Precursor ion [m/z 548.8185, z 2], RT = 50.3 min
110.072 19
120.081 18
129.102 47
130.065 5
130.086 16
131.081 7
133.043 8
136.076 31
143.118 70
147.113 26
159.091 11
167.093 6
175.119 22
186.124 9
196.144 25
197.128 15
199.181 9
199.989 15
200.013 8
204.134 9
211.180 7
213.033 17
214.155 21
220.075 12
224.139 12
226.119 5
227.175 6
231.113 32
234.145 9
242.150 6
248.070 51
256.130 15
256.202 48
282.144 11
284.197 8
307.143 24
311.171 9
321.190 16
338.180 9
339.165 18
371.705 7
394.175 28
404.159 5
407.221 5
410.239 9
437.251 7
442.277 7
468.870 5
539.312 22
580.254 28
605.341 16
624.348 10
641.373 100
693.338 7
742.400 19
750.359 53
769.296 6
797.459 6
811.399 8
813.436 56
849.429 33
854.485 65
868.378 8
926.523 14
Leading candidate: (+57.02)-LIAHYLGPR
Assignment confidence: medium, 75%
Alternative assignments: other [very low, 25%]
Precursor neutral mass: 1095.622 Da
Identified fragments: {"y(1)+": 175.119, "y(4)+": 442.277, "y(5)+": 605.341, "y(6)+": 742.400, "y(6)++": 371.705, "y(7)+": 813.436, "y(7)++": 407.221, "y(8)+": 926.523, "b(2)+": 284.197, "a(1)+": 143.118, "a(2)+": 256.202, "imm(H)": 110.072, "imm(Y)": 136.076}

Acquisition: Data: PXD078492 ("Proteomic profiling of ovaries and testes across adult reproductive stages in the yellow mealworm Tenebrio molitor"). The sample was sourced from Tenebrio molitor. Recorded for this sample: material: ovary; time: 1 days post-eclosion. Peptides were generated by digestion with trypsin. The peptide ions were fragmented by HCD; the mass spectrometer was Q Exactive HF.